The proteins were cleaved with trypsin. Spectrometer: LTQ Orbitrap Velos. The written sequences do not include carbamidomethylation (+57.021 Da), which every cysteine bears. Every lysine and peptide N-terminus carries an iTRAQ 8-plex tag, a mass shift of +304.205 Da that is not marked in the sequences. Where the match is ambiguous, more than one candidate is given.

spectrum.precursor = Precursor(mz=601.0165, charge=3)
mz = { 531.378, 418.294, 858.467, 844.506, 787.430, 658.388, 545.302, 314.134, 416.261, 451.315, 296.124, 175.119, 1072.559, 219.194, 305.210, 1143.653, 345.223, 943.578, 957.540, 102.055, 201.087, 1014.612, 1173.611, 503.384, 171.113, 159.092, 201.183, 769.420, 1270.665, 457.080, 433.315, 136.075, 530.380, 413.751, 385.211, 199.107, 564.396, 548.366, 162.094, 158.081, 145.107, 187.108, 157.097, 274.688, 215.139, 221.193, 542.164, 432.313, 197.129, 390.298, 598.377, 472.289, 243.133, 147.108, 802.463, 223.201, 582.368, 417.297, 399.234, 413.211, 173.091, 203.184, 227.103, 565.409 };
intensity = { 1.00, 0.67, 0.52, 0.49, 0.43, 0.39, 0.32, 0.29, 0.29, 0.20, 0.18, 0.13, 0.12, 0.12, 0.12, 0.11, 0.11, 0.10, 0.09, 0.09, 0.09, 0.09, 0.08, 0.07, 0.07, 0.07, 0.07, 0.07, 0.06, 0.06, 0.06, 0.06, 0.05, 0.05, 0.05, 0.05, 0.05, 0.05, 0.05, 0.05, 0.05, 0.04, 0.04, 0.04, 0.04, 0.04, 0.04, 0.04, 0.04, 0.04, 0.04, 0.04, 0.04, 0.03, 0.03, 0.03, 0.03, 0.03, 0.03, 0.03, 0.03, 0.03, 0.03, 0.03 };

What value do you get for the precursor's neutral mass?
Result 1800.028 Da; calc: (m/z − 1.00728) × 3.

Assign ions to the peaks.
ion	m/z
y1	175.119
y3	345.223
y4	416.261
y5	545.302
y6	658.388
y7	787.430
y8	858.467
y9	957.540
y10	1072.559
y11	1173.611
y12	1270.665
b1	418.294
b2	531.378
b5	844.506
b6	943.578
b7	1014.612
b8	1143.653
y4-NH3	399.234
y7-H2O	769.420
y7-H2O 2+	385.211
a1	390.298
a2	503.384
internal VA	171.113
internal AE-CO	173.091
internal PT	199.107
internal AE	201.087
internal EI-CO	215.139
internal EI	243.133
internal PTD-H2O	296.124
internal PTD	314.134
imm E	102.055
tag ion	305.210

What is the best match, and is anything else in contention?
LIPTDVAEIEAGLR (confidence 99%)